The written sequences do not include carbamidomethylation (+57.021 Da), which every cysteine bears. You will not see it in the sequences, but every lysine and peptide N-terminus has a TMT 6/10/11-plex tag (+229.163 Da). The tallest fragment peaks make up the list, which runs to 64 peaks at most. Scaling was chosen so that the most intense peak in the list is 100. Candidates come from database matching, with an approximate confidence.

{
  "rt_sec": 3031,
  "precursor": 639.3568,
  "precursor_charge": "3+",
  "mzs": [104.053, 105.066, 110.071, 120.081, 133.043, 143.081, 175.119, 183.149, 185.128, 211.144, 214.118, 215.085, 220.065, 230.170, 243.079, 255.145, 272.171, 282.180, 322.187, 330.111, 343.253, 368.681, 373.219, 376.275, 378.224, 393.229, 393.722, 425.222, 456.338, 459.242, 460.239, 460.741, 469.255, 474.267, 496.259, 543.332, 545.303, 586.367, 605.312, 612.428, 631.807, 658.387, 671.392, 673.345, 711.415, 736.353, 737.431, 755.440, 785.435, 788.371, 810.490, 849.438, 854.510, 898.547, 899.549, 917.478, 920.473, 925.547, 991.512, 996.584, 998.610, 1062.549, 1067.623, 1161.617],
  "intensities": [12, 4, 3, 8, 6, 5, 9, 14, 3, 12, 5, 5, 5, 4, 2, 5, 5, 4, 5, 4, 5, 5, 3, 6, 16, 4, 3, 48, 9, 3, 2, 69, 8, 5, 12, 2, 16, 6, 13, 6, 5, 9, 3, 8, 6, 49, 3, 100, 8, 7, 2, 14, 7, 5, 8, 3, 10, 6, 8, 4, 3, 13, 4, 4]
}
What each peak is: y1 at 175.119, y2 at 272.171, y3 at 373.219, y4 at 474.267, y5 at 545.303, y6 at 658.387, y7 at 755.440, y7^2 at 378.224, y8 at 854.510, y9 at 925.547, y10 at 996.584, y11 at 1067.623, b1 at 393.229, b3 at 605.312, b4 at 736.353, b5 at 849.438, b6 at 920.473, b7 at 991.512, b8 at 1062.549, b9 at 1161.617, y2-NH3 at 255.145, y7-H2O at 737.431, int. AA at 143.081, int. PL-CO at 183.149, int. IA at 185.128, int. PL at 211.144, int. AAA at 214.118, int. PLA at 282.180, imm. M at 104.053, intact tag at 230.170
Peptide call: YPDMIAAAVPLATTPR 99%
Calculated mass: 1915.0440 Da | Mass error: +2.4 ppm | Backbone bonds with an ion: 14 of 15 | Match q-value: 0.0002 | Organism: Oceanidesulfovibrio marinus | Measured neutral mass: 1915.049 Da

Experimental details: Species of origin: Oceanidesulfovibrio marinus. Digest: trypsin. Measured on Q Exactive Plus (HCD).